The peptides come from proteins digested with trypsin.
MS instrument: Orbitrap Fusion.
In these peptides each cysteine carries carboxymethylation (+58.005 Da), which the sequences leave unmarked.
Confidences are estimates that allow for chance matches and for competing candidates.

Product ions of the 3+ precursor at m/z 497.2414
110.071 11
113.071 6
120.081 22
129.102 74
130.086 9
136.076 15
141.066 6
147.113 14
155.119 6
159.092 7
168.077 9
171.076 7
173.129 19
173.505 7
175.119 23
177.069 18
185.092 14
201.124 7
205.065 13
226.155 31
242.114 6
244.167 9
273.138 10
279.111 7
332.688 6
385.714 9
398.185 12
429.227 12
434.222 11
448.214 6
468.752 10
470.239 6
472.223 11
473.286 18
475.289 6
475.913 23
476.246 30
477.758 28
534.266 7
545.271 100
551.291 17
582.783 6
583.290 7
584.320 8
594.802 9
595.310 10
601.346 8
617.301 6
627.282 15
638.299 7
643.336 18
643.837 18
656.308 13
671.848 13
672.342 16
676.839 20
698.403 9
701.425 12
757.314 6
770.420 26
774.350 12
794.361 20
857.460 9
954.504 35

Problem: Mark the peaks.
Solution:
imm F	120.08
b2-CH4SO	141.07
y1	175.12
a2	177.07
b2	205.07
internal GPS	242.11
y5++	273.14
y7++	385.71
y8++	429.23
y4	448.21
y9-H2O++	468.75
b5-CH4SO	472.22
parent-CH4SO+++	475.91
parent-CH4SO+++ isotope	476.25
y9++	477.76
y5	545.27
y10++	551.29
y11++	594.80
y12++	643.34
y12++ isotope	643.84
b7-CH4SO	656.31
y13++	671.85
y7	770.42
y8	857.46
y9	954.50

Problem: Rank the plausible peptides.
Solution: M(+15.99)GPSFPSPKPGSER
Reliability: 0.99